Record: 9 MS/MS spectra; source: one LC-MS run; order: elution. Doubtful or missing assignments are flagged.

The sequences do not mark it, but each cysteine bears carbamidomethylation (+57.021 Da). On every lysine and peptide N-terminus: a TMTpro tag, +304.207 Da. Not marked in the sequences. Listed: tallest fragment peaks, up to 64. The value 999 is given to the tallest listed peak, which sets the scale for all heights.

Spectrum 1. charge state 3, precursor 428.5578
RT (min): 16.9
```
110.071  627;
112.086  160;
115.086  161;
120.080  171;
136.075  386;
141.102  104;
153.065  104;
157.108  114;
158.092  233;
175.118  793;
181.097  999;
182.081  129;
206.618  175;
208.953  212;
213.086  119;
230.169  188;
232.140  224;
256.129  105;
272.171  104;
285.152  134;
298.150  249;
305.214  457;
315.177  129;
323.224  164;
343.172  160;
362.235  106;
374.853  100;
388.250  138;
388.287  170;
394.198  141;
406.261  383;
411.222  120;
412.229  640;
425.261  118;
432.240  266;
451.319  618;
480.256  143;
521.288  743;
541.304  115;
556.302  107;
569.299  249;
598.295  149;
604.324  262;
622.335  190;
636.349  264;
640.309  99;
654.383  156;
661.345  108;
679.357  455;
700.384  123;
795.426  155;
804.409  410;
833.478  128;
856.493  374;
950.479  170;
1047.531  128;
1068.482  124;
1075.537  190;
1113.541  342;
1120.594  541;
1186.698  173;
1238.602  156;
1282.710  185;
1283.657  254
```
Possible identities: not identified

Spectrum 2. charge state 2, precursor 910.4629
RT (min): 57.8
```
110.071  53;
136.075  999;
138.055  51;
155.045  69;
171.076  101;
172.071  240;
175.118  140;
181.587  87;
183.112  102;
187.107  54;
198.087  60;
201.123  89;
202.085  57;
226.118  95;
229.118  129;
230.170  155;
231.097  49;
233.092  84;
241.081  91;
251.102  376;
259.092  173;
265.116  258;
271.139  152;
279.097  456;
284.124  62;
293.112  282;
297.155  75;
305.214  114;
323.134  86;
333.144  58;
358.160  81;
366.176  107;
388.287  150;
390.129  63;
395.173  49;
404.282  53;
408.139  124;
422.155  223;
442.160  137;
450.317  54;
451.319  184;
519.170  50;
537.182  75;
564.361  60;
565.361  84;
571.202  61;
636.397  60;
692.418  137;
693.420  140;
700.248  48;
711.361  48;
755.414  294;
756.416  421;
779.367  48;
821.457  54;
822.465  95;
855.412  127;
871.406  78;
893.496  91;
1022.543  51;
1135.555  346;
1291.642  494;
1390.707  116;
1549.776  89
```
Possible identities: unidentified

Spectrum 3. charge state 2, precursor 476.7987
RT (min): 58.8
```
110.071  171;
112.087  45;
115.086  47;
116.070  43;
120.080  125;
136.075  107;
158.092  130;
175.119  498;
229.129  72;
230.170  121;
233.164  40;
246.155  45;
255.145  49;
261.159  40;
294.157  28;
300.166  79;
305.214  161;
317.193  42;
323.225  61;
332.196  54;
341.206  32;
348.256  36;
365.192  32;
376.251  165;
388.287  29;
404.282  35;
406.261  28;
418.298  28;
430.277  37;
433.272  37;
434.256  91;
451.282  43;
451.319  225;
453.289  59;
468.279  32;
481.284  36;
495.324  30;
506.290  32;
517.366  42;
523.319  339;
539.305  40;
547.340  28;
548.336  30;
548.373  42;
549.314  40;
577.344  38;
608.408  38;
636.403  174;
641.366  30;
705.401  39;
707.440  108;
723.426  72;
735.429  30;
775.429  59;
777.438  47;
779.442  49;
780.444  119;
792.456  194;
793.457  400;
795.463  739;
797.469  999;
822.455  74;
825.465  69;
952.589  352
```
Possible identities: unknown

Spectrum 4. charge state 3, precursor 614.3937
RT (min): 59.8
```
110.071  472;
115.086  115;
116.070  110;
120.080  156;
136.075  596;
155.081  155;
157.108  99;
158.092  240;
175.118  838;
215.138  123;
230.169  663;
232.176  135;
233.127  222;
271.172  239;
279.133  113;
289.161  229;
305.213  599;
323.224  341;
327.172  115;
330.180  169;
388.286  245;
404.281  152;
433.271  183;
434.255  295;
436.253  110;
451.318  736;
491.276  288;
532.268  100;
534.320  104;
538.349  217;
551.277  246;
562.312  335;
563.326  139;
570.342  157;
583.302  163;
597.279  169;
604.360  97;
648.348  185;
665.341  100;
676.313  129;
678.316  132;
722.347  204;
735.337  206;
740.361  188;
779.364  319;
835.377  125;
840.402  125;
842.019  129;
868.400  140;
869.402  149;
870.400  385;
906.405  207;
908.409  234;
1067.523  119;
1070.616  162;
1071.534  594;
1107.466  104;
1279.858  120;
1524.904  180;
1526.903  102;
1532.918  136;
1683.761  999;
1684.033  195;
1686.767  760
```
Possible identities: {"EQPLKVSK": 0.50}
Peaks accounted for: y1 451.318; y2 538.349; y6 1279.858; b1 434.255; b2 562.312; a2 534.320; intact tag 305.213

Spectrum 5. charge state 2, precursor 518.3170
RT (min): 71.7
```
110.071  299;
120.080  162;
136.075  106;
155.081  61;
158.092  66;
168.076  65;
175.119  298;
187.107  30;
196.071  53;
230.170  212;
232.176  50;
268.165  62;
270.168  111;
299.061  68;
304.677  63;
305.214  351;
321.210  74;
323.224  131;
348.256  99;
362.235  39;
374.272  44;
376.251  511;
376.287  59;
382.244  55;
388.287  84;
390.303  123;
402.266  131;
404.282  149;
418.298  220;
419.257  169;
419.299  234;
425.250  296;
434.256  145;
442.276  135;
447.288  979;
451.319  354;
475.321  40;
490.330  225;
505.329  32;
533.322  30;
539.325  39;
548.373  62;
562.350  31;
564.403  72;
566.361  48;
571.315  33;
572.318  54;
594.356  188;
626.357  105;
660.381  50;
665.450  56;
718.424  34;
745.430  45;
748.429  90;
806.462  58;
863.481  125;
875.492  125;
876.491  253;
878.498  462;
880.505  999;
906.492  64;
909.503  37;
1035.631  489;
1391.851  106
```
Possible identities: {"AAFPGLR": 0.45}
Peaks accounted for: y1 175.119; y4 442.276; y6 660.381; b1 376.251; b2 447.288; b3 594.356; b5 748.429; y1-NH3 158.092; y4-NH3 425.250; y5-NH3 572.318; a1 348.256; a3 566.361; precursor 1035.631; internal-PGL 268.165; Imm-F 120.080; intact tag 305.214

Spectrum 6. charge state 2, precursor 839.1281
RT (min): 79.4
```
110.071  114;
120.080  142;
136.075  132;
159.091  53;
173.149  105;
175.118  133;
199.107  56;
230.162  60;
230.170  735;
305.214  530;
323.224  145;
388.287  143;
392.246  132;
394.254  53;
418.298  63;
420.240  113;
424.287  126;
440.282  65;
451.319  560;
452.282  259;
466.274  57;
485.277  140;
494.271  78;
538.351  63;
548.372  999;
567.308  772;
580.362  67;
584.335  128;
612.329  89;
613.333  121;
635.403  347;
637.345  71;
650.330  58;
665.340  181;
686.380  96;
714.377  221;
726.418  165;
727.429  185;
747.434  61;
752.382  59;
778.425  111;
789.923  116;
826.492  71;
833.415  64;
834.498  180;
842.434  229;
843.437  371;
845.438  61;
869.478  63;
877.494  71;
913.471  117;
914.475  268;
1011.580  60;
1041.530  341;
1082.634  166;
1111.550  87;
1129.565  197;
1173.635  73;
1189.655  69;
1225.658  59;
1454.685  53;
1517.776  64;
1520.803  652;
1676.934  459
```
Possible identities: unassigned

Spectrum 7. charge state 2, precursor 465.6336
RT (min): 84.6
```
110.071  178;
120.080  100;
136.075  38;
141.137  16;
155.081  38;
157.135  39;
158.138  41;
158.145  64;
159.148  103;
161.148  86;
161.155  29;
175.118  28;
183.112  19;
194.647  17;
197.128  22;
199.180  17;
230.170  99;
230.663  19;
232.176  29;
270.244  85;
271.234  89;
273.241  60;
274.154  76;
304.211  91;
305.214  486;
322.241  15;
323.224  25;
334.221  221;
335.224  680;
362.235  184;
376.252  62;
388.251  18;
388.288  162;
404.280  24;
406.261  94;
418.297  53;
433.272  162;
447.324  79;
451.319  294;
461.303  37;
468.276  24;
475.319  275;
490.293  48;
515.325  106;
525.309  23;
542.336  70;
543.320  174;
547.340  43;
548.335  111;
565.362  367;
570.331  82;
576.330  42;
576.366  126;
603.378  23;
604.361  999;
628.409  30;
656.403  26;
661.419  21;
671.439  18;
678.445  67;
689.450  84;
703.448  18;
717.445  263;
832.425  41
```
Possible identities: no reliable match

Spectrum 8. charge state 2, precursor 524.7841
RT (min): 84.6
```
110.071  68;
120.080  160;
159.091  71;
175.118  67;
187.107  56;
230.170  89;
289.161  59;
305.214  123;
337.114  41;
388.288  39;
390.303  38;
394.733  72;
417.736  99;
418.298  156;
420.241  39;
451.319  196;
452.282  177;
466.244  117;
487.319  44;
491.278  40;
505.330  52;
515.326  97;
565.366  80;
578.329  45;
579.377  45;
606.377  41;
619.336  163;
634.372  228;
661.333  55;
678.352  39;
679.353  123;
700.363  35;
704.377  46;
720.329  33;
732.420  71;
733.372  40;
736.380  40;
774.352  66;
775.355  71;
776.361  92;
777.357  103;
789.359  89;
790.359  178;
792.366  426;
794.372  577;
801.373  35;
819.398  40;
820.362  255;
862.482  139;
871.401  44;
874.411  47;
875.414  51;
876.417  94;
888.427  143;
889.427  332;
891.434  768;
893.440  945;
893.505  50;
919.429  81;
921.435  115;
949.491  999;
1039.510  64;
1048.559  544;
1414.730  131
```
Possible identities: none found

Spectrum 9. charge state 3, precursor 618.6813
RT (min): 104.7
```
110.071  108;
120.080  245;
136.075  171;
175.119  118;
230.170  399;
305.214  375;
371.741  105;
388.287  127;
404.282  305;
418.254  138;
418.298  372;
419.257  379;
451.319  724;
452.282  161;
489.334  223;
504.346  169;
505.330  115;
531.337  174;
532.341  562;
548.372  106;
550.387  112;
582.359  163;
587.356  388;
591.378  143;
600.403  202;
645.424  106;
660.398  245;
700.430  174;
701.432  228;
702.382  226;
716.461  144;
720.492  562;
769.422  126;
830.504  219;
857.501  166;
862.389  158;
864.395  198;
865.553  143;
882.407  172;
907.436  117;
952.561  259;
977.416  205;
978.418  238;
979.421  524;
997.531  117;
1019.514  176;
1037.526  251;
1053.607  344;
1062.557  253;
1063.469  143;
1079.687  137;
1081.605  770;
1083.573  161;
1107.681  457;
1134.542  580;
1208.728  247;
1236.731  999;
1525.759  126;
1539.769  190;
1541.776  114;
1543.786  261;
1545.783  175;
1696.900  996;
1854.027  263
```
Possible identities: no reliable match

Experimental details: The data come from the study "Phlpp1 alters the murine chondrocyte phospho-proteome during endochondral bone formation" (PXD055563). Species sampled: Mus musculus. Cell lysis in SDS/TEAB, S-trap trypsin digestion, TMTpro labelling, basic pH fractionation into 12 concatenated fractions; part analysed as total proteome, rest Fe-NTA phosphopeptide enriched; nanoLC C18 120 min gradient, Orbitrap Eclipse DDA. Conditions of this sample: material: chondrocytes; extract: total protein (unenriched); fraction: 12. Protease used: trypsin.